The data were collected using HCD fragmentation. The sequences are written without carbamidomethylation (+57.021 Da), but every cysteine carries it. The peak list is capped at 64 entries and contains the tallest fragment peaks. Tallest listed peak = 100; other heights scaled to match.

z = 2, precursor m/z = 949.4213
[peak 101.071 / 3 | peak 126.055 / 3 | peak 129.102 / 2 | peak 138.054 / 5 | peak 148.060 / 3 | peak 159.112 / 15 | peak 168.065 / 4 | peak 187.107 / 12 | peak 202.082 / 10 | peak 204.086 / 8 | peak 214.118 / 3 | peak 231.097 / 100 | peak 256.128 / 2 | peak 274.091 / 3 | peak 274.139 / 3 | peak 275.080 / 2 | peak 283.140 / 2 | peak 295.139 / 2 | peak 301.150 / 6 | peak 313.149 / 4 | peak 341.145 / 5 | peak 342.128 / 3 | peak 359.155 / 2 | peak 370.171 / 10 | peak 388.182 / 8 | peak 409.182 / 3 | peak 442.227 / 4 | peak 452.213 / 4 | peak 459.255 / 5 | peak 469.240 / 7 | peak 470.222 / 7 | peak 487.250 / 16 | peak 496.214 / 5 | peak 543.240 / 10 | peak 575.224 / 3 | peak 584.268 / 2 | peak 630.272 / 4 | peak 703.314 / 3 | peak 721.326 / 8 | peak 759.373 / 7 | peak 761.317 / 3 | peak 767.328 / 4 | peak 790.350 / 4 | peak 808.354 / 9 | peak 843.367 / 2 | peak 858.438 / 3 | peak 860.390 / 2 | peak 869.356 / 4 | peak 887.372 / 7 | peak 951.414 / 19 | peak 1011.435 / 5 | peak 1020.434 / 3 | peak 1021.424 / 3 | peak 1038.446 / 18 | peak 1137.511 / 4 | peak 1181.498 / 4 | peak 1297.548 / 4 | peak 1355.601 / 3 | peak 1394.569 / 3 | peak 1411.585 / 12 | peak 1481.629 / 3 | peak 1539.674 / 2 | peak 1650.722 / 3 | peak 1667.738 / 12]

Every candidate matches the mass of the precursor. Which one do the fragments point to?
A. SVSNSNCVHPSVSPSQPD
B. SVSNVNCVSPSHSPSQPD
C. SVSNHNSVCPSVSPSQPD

Answer B: SVSNVNCVSPSHSPSQPD. Matched b and y ions: 10 for A, 19 for B and 10 for C.

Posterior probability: 0.99
Labelled peaks:
* 231.10 = y2
* 359.16 = y3
* 543.24 = y5
* 630.27 = y6
* 767.33 = y7
* 951.41 = y9
* 1038.45 = y10
* 1137.51 = y11
* 1297.55 = y12
* 1411.59 = y13
* 187.11 = b2
* 274.14 = b3
* 388.18 = b4
* 487.25 = b5
* 761.32 = b7
* 860.39 = b8
* 1355.60 = b13
* 1539.67 = b15
* 1667.74 = b16
* 341.15 = y3-H2O
* 342.13 = y3-NH3
* 1020.43 = y10-H2O
* 1021.42 = y10-NH3
* 1394.57 = y13-NH3
* 256.13 = b3-H2O
* 370.17 = b4-H2O
* 469.24 = b5-H2O
* 470.22 = b5-NH3
* 584.27 = b6-NH3
* 843.37 = b8-NH3
* 1650.72 = b16-NH3
* 159.11 = a2
* 459.26 = a5
* 202.08 = internal-SN
* 214.12 = internal-NV
* 275.08 = internal-NC
* 283.14 = internal-VSN-H2O
* 295.14 = internal-PSQ-H2O
* 301.15 = internal-VSN
* 313.15 = internal-PSQ
* 409.18 = internal-SPSH
* 101.07 = immonium Q